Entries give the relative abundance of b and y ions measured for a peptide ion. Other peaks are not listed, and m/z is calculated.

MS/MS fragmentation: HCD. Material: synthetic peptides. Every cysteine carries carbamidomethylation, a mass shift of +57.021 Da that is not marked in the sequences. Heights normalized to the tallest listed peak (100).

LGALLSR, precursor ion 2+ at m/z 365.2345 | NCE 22
171.113/31 "b2+"
175.119/2 "y1+"
242.150/22 "b3+"
244.663/2 "y4++"
262.151/11 "y2+"
280.182/3 "y5++"
308.692/1 "y6++"
355.234/5 "b4+"
375.235/37 "y3+"
468.318/1 "b5+"
488.319/29 "y4+"
559.356/41 "y5+"
616.378/100 "y6+"

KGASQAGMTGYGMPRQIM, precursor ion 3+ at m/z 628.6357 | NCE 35
150.058/31 "y1+"
186.124/3 "b2+"
257.161/2 "b3+"
263.142/2 "y2+"
272.148/3 "b6++"
300.659/4 "b7++"
322.681/10 "y5++"
344.193/2 "b4+"
366.179/3 "b8++"
388.201/3 "y6++"
416.703/4 "b9++"
416.712/4 "y7++"
445.213/4 "b10++"
472.251/7 "b5+"
543.289/7 "b6+"
555.256/3 "b12++"
600.310/31 "b7+"
644.355/100 "y5+"
731.350/17 "b8+"
747.353/7 "b15++"
775.395/12 "y6+"
811.382/11 "b16++"
832.417/60 "y7+"
867.924/3 "b17++"
889.420/27 "b10+"
995.480/9 "y8+"
1052.483/12 "b11+"
1052.502/12 "y9+"
1109.504/11 "b12+"
1153.549/4 "y10+"

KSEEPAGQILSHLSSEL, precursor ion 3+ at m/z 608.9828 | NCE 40
132.102/100 "y1+"
216.134/10 "b2+"
261.145/2 "y2+"
286.140/10 "b5++"
321.658/5 "b6++"
345.177/8 "b3+"
348.177/4 "y3+"
350.169/6 "b7++"
414.198/6 "b8++"
470.740/3 "b9++"
474.219/62 "b4+"
548.293/2 "y5+"
570.798/3 "b11++"
571.272/9 "b5+"
639.328/11 "b12++"
642.309/33 "b6+"
685.352/8 "y6+"
695.870/7 "b13++"
699.331/19 "b7+"
739.386/4 "b14++"
772.384/9 "y7+"
827.389/55 "b8+"
885.468/8 "y8+"
940.473/15 "b9+"
998.552/4 "y9+"
1053.557/9 "b10+"
1140.589/16 "b11+"

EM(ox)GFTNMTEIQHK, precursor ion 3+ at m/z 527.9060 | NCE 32
147.113/41 "y1+"
277.085/8 "b2+"
284.172/53 "y2+"
378.206/10 "y6++"
412.230/25 "y3+"
500.748/9 "y8++"
525.314/42 "y4+"
551.271/33 "y9++"
653.316/24 "y11++"
654.357/59 "y5+"
696.266/13 "b6+"
755.405/100 "y6+"
886.445/37 "y7+"
1000.488/18 "y8+"
1101.536/7 "y9+"

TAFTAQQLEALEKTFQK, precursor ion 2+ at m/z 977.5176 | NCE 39
147.113/22 "y1+"
173.092/100 "b2+"
275.171/18 "y2+"
320.160/44 "b3+"
421.208/14 "b4+"
422.240/26 "y3+"
492.245/7 "b5+"
523.287/46 "y4+"
651.382/42 "y5+"
767.417/7 "y13++"
780.425/27 "y6+"
893.509/18 "y7+"
964.546/23 "y8+"
1093.589/27 "y9+"
1206.673/18 "y10+"
1334.731/5 "y11+"

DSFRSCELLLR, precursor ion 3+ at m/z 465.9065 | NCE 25
175.119/7 "y1+"
201.147/2 "y3++"
203.066/14 "b2+"
253.622/1 "b4++"
257.689/3 "y4++"
288.203/19 "y2+"
297.138/1 "b5++"
350.135/1 "b3+"
377.153/2 "b6++"
401.287/50 "y3+"
402.226/1 "y6++"
441.674/6 "b7++"
445.742/1 "y7++"
498.216/2 "b8++"
506.236/3 "b4+"
514.371/30 "y4+"
523.792/19 "y8++"
554.758/1 "b9++"
593.268/3 "b5+"
597.327/100 "y9++"
611.300/1 "b10++"
640.843/15 "y10++"
643.414/12 "y5+"
753.298/5 "b6+"
803.444/1 "y6+"
882.341/15 "b7+"
890.476/2 "y7+"
995.425/4 "b8+"
1108.509/1 "b9+"